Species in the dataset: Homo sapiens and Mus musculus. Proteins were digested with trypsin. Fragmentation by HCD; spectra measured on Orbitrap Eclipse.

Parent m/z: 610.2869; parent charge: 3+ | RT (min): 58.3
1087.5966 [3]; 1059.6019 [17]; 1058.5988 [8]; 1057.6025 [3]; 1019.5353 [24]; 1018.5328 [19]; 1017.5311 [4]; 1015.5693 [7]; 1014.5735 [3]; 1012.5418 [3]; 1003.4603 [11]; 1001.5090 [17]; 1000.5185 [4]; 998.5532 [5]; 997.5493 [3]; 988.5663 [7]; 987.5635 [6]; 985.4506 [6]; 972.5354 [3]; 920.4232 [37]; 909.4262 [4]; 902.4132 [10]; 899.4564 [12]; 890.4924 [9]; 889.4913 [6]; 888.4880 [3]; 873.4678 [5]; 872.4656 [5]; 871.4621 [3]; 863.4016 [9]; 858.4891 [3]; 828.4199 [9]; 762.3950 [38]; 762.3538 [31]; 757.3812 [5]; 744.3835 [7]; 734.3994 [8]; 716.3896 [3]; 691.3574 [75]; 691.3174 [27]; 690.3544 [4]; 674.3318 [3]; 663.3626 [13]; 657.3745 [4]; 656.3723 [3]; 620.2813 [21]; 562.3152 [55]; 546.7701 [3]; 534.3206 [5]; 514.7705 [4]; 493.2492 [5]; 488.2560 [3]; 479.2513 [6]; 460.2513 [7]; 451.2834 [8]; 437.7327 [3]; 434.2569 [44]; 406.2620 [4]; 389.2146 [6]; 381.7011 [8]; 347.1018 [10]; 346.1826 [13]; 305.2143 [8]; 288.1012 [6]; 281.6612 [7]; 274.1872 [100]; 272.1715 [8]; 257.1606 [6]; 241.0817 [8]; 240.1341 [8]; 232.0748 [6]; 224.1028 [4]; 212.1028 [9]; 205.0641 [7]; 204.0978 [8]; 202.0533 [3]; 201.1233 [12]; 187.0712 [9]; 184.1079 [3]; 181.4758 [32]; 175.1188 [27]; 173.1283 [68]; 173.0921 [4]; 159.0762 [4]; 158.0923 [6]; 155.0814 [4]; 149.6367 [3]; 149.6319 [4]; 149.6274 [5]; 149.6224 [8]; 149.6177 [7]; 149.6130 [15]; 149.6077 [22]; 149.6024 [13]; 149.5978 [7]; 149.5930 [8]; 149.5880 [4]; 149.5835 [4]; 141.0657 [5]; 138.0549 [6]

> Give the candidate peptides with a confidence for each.
(+304.21)-EQEAM(+15.99)GTAAC(+57.02)ADVR
Confidence: almost certain, 99%

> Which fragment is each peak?
141.0657 GT-H2O internal, 155.0814 TA-H2O internal, 158.0923 y1-NH3, 159.0762 GT internal, 173.0921 TA internal, 175.1188 y1, 187.0712 AD internal, 205.0641 M(+15.99)G internal, 232.0748 AC(+57.02) internal, 257.1606 y2-NH3, 274.1872 y2, 305.2143 whole tag, 347.1018 C(+57.02)AD internal, 389.2146 y3, 406.2620 a1, 434.2569 b1, 460.2513 y4, 534.3206 a2, 562.3152 b2, 620.2813 y5, 663.3626 a3, 674.3318 b3-NH3, 691.3174 y6, 691.3574 b3, 734.3994 a4, 744.3835 b4-H2O, 762.3538 y7, 762.3950 b4, 863.4016 y8, 902.4132 y9-H2O, 909.4262 b5, 920.4232 y9, 1003.4603 y10-CH4SO

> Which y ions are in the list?
y1, y2, y3, y4, y5, y6, y7, y8 and y9.

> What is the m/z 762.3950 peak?
It is b4 at m/z 762.3950: the first 4 residues (EQEA), charge 1+.

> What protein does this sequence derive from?
Vacuolar protein sorting-associated protein 52 homolog (Vps52, Q8C754, Mus musculus), residues 211 to 224.